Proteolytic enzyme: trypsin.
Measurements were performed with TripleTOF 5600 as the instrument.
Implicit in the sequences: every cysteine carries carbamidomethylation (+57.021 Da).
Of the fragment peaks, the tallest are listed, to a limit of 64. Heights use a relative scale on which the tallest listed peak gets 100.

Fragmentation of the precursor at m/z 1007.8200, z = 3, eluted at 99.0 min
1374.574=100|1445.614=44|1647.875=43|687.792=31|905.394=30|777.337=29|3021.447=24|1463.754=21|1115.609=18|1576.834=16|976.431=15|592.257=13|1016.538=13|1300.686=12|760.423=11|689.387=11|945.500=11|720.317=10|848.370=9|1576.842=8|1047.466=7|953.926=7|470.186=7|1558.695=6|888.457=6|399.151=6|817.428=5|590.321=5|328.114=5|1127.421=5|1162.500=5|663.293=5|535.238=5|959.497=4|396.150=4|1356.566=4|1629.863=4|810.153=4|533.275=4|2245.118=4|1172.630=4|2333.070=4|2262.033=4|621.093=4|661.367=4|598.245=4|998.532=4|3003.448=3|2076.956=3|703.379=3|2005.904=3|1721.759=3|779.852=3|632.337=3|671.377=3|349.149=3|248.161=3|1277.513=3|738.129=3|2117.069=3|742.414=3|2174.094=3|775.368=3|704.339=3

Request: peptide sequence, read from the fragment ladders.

The precursor ion at m/z 1007.8200 carries charge 3+, so its neutral mass is 3020.438 Da.

With water plus a proton (19.018) as the starting point, the y ladder from the C-terminus reads:
y2 248.161: +229.143 = a gap that fits K + T (order open)
y 535.238: +287.077 = a gap, left open
y 592.257: +57.019 = G
y 663.293: +71.036 = A
y 720.317: +57.024 = G
y 777.337: +57.020 = G
y 848.370: +71.033 = A
y 905.394: +57.024 = G
y 976.431: +71.037 = A
y 1047.466: +71.035 = A
y 1162.500: +115.034 = D
y 1277.513: +115.013 = D
y 1374.574: +97.061 = P
y 1445.614: +71.040 = A
y 1558.695: +113.081 = L/I
y 1721.759: +163.064 = Y
y 2005.904: +284.145 = a gap that fits F + H, or Q + R (order open)
y 2076.956: +71.052 = A
y 2262.033: +185.077 = a gap that fits A + N, or G + Q (order open)
y 2333.070: +71.037 = A
From: last y ion; to: whole peptide (MH+); difference: 688.38 = a gap, left open

b series (read from the N-terminus; start 1.007, a proton):
b 590.321: +589.314 = a gap, left open
b 689.387: +99.066 = V
b 760.423: +71.036 = A
b 945.500: +185.077 = a gap that fits A + N, or G + Q (order open)
b 1016.538: +71.038 = A
b 1115.609: +99.071 = V
b 1172.630: +57.021 = G
b 1300.686: +128.056 = Q
b 1463.754: +163.068 = Y
b 1576.834: +113.080 = L/I
b 1647.875: +71.041 = A
b 2117.069: +469.194 = a gap, left open
b 2174.094: +57.025 = G
b 2245.118: +71.024 = A

Reading, N- to C-terminus: [gap 589.314]VA[gap 185.077]AVGQYLAPDDAAGAGGAG[gap 287.077][gap 229.143] (unresolved stretches are given as masses). Leu and Ile weigh the same, so both are written L.

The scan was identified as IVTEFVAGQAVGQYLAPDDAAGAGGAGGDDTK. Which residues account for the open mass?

589.314: IVTEF, 589.311 by calculation
185.077: GQ, 185.080 by calculation
287.077: GDD, 287.075 by calculation
229.143: TK, 229.143 by calculation
The peptide's calculated mass is 3020.436 Da.

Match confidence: 0.99
Identified fragments: y16 at 1374.57, y17 at 1445.61, b16 at 1647.88, y16++ at 687.79, y11 at 905.39, y9 at 777.34, precursor at 3021.45, b14 at 1463.75, b11 at 1115.61, b15 at 1576.83, y12 at 976.43, y6 at 592.26, b10 at 1016.54, b13 at 1300.69, b7 at 760.42, b6 at 689.39, b9 at 945.50, y8 at 720.32, y10 at 848.37, y13 at 1047.47, y21++ at 953.93, int(PDDAA) at 470.19, y18 at 1558.70, int(APDD) at 399.15, b5 at 590.32, int(PDD) at 328.11, y14 at 1162.50, y7 at 663.29, y5 at 535.24, y16-H2O at 1356.57, b16-H2O at 1629.86, b23 at 2245.12, b12 at 1172.63, y26 at 2333.07, y25 at 2262.03, b10-H2O at 998.53, y23 at 2076.96, y22 at 2005.90, y19 at 1721.76, y18++ at 779.85, b6-H2O at 671.38, int(GQY) at 349.15, y2 at 248.16, y15 at 1277.51, b21 at 2117.07, b7-H2O at 742.41, b22 at 2174.09